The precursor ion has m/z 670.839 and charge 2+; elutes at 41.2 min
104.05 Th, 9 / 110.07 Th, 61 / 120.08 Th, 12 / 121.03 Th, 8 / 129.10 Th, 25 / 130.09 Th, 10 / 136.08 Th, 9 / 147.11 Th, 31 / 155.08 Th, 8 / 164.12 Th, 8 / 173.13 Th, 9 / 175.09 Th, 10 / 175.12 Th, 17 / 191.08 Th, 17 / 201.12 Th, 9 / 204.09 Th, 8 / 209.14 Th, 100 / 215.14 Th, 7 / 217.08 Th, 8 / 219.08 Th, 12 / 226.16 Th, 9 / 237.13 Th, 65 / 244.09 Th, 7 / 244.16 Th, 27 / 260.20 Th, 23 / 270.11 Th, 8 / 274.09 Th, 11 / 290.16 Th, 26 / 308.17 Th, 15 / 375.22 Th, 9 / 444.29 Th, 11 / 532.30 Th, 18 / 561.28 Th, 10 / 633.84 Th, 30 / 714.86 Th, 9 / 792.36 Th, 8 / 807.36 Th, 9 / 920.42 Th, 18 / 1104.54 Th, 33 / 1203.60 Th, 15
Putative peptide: HVAITEEADDLK 0.99
PTMs: none | Molecular formula: C57H93N15O22 | Monoisotopic mass: 1339.6620 Da | Bonds covered: 8 of 11 | Taxon: Mus musculus | Precursor neutral mass: 1339.663 Da | Order not shown by the fragments: T5-E7, A8-D9
Peak annotations: 110.07 imm H, 129.10 y1-H2O, 130.09 y1-NH3, 147.11 y1, 209.14 a2, 215.14 internal-IT, 237.13 b2, 260.20 y2, 290.16 b3-H2O, 308.17 b3, 375.22 y3, 561.28 y5, 920.42 y8, 1104.54 y10, 1203.60 y11

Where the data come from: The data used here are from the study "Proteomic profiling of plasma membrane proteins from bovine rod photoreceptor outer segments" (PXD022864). Species in the dataset: Bos taurus and Mus musculus. Sample conditions: material: retina serial section; section number: 3. Digestion enzyme: trypsin. Fragmentation was carried out by HCD, with Q Exactive HF as the instrument.